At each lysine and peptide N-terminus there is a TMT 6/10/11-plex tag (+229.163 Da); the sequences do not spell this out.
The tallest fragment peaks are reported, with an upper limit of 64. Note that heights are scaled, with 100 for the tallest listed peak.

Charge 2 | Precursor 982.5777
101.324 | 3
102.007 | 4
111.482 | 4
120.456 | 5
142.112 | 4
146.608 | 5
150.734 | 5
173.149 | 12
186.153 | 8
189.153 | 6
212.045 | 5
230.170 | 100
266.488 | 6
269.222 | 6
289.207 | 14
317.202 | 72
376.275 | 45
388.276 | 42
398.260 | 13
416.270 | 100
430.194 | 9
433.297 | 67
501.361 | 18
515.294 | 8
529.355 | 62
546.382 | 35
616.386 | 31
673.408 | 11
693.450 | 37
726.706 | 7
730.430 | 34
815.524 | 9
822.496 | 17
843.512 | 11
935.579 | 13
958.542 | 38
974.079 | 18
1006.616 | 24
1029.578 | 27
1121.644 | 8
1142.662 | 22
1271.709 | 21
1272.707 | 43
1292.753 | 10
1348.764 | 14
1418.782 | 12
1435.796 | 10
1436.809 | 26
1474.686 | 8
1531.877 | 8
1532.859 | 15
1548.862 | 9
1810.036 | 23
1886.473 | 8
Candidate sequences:
#1 SVISGGLDALEFIGK [0.99]
Chemical formula: C84[13C]8H152N18[15N]2O26 | Calculated mass: 1963.1396 Da | Share of listed intensity explained: 77% | Bonds covered: 14 of 14 | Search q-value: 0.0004
Fragment ions: tag ion (230.170) | a_1 (289.207) | b_1 (317.202) | y_1 (376.275) | a_2 (388.276) | b_2-H2O (398.260) | b_2 (416.270) | y_2 (433.297) | a_3 (501.361) | b_3 (529.355) | y_3 (546.382) | b_4 (616.386) | b_5 (673.408) | y_4 (693.450) | b_6 (730.430) | a_7 (815.524) | y_5 (822.496) | b_7 (843.512) | y_6 (935.579) | b_8 (958.542) | y_7 (1006.616) | b_9 (1029.578) | y_8 (1121.644) | b_10 (1142.662) | b_11 (1271.709) | y_11 (1348.764) | b_12 (1418.782) | y_12 (1435.796)

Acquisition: The sample is from Canis lupus familiaris. Conditions of this sample: strain: MDCK-II. Digestion enzyme: trypsin. Analysis was carried out on Orbitrap Fusion Lumos.